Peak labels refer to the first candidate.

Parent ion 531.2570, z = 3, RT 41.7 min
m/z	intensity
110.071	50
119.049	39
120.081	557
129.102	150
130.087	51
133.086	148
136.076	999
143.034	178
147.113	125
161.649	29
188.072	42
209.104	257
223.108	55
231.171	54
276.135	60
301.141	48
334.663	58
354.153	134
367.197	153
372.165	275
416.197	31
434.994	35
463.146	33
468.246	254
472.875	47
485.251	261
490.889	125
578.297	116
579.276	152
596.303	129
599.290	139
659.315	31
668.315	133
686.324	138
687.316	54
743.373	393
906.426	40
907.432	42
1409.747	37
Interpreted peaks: 147.113 (y1) | 367.197 (y3) | 468.246 (y4) | 596.303 (y5) | 743.373 (y6) | 906.426 (y7) | 209.104 (b2) | 372.165 (b3) | 485.251 (b4) | 599.290 (b5) | 686.324 (b6) | 129.102 (y1-18) | 130.087 (y1-17) | 578.297 (y5-18) | 579.276 (y5-17) | 354.153 (b3-18) | 668.315 (b6-18) | 334.663 (b6-18^2+) | 416.197 (b7-18^2+) | 276.135 (FQ internal) | 110.071 (H immonium) | 120.081 (F immonium) | 136.076 (Y immonium) | 907.432 (y7 isotope)
Best hit: HAYLNSYFQTGYK (very strong, 99%)
Modified residues: none
Formula: C75H102N18O21
Error: +1.6 ppm
Matched intensity: 83%
Bonds covered: 10 of 12
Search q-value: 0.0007
Source protein: Magnesium-transporting ATPase, P-type 1 (mgtA, Q180M0)
Location: 396-408
Organism: Clostridioides difficile
Precursor neutral mass: 1590.749 Da

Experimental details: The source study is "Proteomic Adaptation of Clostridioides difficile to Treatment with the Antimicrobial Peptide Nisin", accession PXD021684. Sample: Clostridioides difficile 630. Proteins were subjected to digestion with trypsin. Precursor fragmentation: HCD.